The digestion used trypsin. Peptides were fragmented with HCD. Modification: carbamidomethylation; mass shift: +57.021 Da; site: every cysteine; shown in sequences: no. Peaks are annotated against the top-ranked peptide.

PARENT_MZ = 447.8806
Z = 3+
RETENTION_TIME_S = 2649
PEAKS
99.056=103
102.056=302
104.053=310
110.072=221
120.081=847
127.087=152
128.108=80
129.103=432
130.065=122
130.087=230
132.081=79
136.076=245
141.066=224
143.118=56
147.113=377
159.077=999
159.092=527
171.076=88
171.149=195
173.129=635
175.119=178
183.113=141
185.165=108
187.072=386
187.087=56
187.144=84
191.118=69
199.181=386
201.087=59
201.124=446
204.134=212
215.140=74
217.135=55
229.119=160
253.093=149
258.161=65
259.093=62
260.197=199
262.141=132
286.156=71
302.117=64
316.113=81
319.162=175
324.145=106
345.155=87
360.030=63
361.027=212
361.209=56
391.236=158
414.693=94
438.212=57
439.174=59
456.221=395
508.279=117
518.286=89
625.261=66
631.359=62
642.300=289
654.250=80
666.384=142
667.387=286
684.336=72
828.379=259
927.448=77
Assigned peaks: 159.077 is a2; 159.092 is imm. W; 129.103 is y1-H2O; 456.221 is y4; 187.072 is b2; 147.113 is y1; 102.056 is imm. E; 642.300 is y5; 828.379 is y6; 130.087 is y1-NH3; 110.072 is imm. H; 204.134 is y2; 319.162 is y3; 414.693 is y6(2+); 316.113 is b3; 927.448 is y7; 439.174 is internal WHD; 438.212 is y4-H2O
Leading candidate: DAEVVWWHDGK
Match probability: 0.99
Mods: none | Formula: C62H84N16O18 | Monoisotopic mass: 1340.6149 Da | Bonds covered: 9 of 10 | Neutral mass: 1340.620 Da | Residues the ladder does not order: D1-A2